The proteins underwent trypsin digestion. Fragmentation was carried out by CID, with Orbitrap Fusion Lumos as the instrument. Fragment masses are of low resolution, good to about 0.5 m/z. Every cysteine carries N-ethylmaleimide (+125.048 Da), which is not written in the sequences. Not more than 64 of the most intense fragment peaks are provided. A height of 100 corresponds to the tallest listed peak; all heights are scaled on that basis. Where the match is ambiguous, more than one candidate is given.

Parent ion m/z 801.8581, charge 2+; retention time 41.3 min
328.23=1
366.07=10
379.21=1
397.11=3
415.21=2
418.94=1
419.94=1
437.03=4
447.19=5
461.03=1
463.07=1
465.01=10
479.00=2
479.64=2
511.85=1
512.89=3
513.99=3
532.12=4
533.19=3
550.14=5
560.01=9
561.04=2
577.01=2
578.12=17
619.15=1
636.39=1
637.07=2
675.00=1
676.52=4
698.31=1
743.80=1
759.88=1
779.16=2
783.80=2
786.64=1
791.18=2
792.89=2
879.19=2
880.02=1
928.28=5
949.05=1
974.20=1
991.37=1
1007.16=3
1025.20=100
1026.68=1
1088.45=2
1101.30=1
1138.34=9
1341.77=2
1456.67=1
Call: SYDVLPPAMDHDDK
Certainty: confident
Calculated mass: 1601.7032 Da | Mass error: -1.0 ppm | Explained intensity: 76% | Bond coverage: 6 of 13 | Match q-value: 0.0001 | Order not fixed by the main ion series: S1-Y2, P7-D10, H11-K14
Fragment annotation: 513.99 (y(4)), 928.28 (y(8)), 1025.20 (y(9)), 1138.34 (y(10)), 676.52 (y(12)^2), 366.07 (b(3)), 465.01 (b(4)), 578.12 (b(5)), 1007.16 (y(9)-H2O), 447.19 (b(4)-H2O), 560.01 (b(5)-H2O), 437.03 (a(4)), 550.14 (a(5)), 792.89 (precursor-H2O^2), 561.04 (b(5)-H2O M+1)